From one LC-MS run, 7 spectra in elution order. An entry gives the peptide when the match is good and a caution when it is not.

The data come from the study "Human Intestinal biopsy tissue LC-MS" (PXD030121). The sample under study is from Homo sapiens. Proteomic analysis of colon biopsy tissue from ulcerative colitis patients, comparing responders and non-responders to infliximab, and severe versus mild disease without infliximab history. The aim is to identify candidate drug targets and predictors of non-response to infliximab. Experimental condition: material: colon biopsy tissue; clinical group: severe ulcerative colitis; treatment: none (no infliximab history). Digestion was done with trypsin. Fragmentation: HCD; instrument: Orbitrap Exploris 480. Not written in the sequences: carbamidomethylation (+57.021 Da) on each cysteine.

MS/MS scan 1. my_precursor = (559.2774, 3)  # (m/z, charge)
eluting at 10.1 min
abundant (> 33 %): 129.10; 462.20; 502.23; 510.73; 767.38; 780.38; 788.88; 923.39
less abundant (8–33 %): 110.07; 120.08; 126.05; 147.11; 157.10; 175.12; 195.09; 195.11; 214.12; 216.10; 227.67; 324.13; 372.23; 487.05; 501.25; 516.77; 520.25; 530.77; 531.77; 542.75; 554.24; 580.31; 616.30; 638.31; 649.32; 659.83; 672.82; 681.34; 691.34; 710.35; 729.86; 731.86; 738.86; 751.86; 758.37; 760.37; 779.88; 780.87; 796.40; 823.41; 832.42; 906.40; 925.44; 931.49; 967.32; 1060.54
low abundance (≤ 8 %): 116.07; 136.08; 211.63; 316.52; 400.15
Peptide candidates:
  VGGTSDVEVNEK[+43.0058]KDR [0.50]
  VGGTSDVEVNEKK[+43.0058]DR [0.35]
Labelled peaks (first sequence): 129.10 (a2), 157.10 (b2), 175.12 (y1), 214.12 (b3), 216.10 (internal-GGT), 530.77 (y8^2), 580.31 (y9^2), 616.30 (b7), 672.82 (y11-17^2), 681.34 (y11^2), 731.86 (y12^2), 751.86 (y13-17^2), 760.37 (y13^2), 779.88 (y14-18^2), 780.38 (y14-17^2), 788.88 (y14^2), 832.42 (y6), 931.49 (y7), 1060.54 (y8)

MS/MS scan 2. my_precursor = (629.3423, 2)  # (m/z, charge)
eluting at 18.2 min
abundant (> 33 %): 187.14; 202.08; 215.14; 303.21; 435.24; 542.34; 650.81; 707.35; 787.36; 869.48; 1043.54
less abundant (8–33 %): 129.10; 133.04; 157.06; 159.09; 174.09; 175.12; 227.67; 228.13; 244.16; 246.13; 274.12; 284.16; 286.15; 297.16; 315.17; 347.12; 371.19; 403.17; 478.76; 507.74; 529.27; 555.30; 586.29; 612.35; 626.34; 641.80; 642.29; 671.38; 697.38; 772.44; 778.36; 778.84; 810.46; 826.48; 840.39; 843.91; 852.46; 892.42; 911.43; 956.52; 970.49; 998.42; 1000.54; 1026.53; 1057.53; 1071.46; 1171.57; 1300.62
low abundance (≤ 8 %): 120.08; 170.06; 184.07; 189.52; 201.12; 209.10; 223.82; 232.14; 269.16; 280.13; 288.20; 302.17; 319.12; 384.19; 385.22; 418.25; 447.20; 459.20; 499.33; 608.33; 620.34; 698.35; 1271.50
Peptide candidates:
  TLSSPTEPVK[+43.0058]R [0.75]
Labelled peaks: 175.12 (y1), 187.14 (a2), 215.14 (b2), 284.16 (b3-18), 302.17 (b3), 371.19 (b4-18), 435.24 (y7^2), 478.76 (y8^2), 542.34 (y4), 620.34 (p-18^2), 671.38 (y5), 698.35 (b7-18), 772.44 (y6), 852.46 (y7-17), 869.48 (y7), 956.52 (y8), 1026.53 (y9-17), 1043.54 (y9)

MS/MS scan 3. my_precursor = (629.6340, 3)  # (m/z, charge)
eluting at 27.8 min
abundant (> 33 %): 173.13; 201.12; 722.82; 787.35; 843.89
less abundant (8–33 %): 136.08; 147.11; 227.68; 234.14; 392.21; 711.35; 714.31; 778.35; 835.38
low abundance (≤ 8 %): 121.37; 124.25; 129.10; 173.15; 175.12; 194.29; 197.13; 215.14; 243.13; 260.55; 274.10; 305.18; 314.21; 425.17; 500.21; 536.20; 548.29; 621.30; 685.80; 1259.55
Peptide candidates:
  SLLEGQED[-18.0106]HYNNLSASK [0.50]
  SLLEGQE[-18.0106]DHYNNLSASK [0.30]
Labelled peaks (first sequence): 129.10 (y1-18), 136.08 (Imm-Y), 147.11 (y1), 173.13 (a2), 201.12 (b2), 215.14 (internal-LE-28), 234.14 (y2), 243.13 (internal-LE), 305.18 (y3), 314.21 (b3), 392.21 (y4), 685.80 (y12-17^2), 714.31 (y13-17^2), 722.82 (y13^2), 778.35 (y14-18^2), 787.35 (y14^2), 835.38 (y15-17^2), 843.89 (y15^2)

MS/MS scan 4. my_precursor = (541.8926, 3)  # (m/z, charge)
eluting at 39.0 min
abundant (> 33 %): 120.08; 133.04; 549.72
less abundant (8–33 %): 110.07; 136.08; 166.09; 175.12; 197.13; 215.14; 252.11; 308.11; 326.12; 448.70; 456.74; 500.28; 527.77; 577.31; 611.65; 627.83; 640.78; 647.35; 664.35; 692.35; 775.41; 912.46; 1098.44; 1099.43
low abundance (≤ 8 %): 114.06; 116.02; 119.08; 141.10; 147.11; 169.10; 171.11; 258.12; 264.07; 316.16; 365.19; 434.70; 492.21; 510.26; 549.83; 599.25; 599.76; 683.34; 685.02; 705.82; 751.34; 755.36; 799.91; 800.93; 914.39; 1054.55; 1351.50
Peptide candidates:
  NHIHSCFSDVTCF [0.99]
Labelled peaks: 110.07 (Imm-H), 120.08 (Imm-F), 133.04 (Imm-C(cam)), 166.09 (y1), 252.11 (b2), 308.11 (y2-18), 326.12 (y2), 365.19 (b3), 448.70 (b7^2), 492.21 (b8^2), 549.72 (b9^2), 599.25 (b10^2), 599.76 (b10^2 13C), 640.78 (b11-18^2), 1098.44 (b9)

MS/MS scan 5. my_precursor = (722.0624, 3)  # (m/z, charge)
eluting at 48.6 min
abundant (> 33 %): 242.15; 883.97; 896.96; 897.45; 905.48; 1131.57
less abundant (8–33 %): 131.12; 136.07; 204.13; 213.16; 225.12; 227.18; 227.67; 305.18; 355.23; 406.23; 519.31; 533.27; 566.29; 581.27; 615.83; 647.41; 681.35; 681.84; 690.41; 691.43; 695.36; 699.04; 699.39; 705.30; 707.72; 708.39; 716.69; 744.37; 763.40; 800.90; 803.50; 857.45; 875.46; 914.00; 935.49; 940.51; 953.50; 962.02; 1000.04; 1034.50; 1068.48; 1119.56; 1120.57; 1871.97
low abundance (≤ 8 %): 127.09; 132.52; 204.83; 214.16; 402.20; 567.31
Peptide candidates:
  IQIPRPDDPSNQIK[+43.0058]ITGTK [0.90]
Labelled peaks: 214.16 (a2), 225.12 (b2-17), 242.15 (b2), 305.18 (y3), 355.23 (b3), 406.23 (y4), 519.31 (y5), 581.27 (internal-PRPDD), 681.35 (b12^2), 690.41 (y6), 803.50 (y7), 896.96 (y16-17^2), 905.48 (y16^2), 935.49 (b8), 953.50 (y17-17^2), 962.02 (y17^2)

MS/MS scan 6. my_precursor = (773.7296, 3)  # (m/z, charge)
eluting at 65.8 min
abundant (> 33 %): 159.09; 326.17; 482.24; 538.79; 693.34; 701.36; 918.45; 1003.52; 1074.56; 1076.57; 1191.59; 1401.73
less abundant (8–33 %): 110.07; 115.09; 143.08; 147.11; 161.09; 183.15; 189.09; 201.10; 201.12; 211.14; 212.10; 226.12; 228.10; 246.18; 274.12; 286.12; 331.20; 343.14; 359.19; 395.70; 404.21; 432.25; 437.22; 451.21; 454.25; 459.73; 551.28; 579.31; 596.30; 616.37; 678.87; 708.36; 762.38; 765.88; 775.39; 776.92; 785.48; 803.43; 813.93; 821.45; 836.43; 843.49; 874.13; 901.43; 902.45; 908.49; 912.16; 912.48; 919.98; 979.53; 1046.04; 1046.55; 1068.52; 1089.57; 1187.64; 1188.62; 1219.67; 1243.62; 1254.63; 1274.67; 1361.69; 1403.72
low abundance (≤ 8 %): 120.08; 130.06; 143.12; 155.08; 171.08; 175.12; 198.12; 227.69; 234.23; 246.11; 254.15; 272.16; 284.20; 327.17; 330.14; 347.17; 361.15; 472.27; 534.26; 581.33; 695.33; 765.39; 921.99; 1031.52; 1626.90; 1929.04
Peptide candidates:
  PMGPVPNPQPIDPASLEEFKR [0.99]
Labelled peaks: 120.08 (Imm-F), 155.08 (internal-GP), 175.12 (y1), 183.15 (internal-PI-28), 198.12 (internal-PQ-28), 201.10 (a2), 211.14 (internal-PI), 212.10 (internal-PN), 226.12 (internal-PQ), 254.15 (internal-GPV), 272.16 (internal-ASL), 286.12 (b3), 326.17 (internal-PID), 437.22 (internal-PNPQ), 454.25 (a5), 482.24 (b5), 538.79 (y9^2), 551.28 (internal-PQPID), 596.30 (y10^2), 693.34 (b7), 701.36 (y12^2), 708.36 (y5), 765.39 (y13^2), 803.43 (y6-18), 813.93 (y14^2), 821.45 (y6), 901.43 (b9-17), 908.49 (y7), 918.45 (b9), 979.53 (y8), 1046.04 (y19^2), 1076.57 (y9), 1191.59 (y10), 1243.62 (b12), 1401.73 (y12)

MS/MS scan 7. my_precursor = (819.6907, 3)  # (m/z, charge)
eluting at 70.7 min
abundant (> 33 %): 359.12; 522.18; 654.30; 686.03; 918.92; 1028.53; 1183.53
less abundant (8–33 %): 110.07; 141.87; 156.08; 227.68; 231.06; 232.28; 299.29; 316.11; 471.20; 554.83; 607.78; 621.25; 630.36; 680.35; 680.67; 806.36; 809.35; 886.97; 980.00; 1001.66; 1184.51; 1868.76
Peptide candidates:
  DDQYVPQCDDLGHFIPLQCH [0.90]
Labelled peaks: 110.07 (Imm-H), 156.08 (y1), 231.06 (b2), 316.11 (y2), 359.12 (b3), 522.18 (b4), 621.25 (b5), 654.30 (y5), 806.36 (y13^2), 918.92 (y15^2)